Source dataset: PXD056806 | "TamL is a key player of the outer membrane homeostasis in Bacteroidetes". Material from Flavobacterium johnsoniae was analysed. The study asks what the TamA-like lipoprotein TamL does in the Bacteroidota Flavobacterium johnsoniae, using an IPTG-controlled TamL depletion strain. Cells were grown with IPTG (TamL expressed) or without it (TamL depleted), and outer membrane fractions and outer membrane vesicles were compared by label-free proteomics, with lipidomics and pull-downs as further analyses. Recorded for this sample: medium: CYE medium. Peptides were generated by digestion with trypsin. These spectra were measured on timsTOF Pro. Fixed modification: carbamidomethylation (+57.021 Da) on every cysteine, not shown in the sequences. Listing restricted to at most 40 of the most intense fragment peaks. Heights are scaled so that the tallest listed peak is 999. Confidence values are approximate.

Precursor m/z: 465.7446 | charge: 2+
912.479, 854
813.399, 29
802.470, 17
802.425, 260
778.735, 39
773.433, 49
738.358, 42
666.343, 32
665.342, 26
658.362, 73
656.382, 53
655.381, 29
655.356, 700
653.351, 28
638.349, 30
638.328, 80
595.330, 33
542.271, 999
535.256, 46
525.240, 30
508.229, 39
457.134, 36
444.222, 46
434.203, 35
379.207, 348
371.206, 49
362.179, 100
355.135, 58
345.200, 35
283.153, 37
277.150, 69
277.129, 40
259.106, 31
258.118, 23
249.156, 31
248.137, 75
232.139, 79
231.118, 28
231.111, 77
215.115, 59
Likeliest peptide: QFIYFGR
Assignment confidence: 0.99
Modifications: none
Elemental formula: C46H63N11O10
Calculated monoisotopic mass: 929.4759 Da
Cleavages seen: 5 of 6
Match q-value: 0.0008
Protein: Uncharacterized protein (SAMN05444388_11023, A0A1M5SJM9)
Species: Flavobacterium johnsoniae
Specificity: one end was not made by the enzyme
Order not fixed by the main ion series: G6-R7
Ions assigned:
215.115  y2-NH3
232.139  y2
248.137  a2
259.106  b2-NH3
362.179  y3-NH3
371.206  b3-H2O
379.207  y3
525.240  y4-NH3
535.256  b4-NH3
542.271  y4
638.328  y5-NH3
655.356  y5
738.358  b6-H2O
802.425  y6